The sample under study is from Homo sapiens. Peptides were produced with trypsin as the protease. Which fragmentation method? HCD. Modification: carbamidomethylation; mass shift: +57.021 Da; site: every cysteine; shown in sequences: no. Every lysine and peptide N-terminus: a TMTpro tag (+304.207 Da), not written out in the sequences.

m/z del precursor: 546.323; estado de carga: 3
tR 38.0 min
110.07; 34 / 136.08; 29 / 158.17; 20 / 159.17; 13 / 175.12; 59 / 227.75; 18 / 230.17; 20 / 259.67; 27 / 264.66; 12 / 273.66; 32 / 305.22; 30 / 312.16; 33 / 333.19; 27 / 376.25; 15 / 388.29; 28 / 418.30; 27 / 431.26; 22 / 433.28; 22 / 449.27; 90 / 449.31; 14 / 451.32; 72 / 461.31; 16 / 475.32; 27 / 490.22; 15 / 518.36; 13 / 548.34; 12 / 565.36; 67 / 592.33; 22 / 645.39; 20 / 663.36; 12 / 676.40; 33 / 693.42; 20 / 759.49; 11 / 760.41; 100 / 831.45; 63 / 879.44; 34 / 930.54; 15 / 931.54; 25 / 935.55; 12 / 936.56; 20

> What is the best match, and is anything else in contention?
GSPVN(deam)ALQNK (0.99)

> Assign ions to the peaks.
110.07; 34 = ? / 136.08; 29 = ? / 158.17; 20 = ? / 159.17; 13 = ? / 175.12; 59 = ? / 227.75; 18 = ? / 230.17; 20 = ? / 259.67; 27 = ? / 264.66; 12 = ? / 273.66; 32 = ? / 305.22; 30 = whole tag / 312.16; 33 = int. PVN(deam) / 333.19; 27 = ? / 376.25; 15 = ? / 388.29; 28 = ? / 418.30; 27 = ? / 431.26; 22 = b2-H2O / 433.28; 22 = ? / 449.27; 90 = b2 / 449.31; 14 = ? / 451.32; 72 = y1 / 461.31; 16 = ? / 475.32; 27 = ? / 490.22; 15 = ? / 518.36; 13 = ? / 548.34; 12 = y2-NH3 / 565.36; 67 = y2 / 592.33; 22 = ? / 645.39; 20 = b4 / 663.36; 12 = ? / 676.40; 33 = y3-NH3 / 693.42; 20 = y3 / 759.49; 11 = ? / 760.41; 100 = b5 / 831.45; 63 = b6 / 879.44; 34 = ? / 930.54; 15 = ? / 931.54; 25 = ? / 935.55; 12 = ? / 936.56; 20 = ?

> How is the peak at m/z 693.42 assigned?
The m/z 693.42 peak is y3, meaning the last 3 residues (QNK), charge 1+.

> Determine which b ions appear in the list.
b2, b4, b5 and b6.

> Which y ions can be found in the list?
y1, y2 and y3.

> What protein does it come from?
THO complex subunit 2 (THOC2, Q8NI27), residues 406 to 415.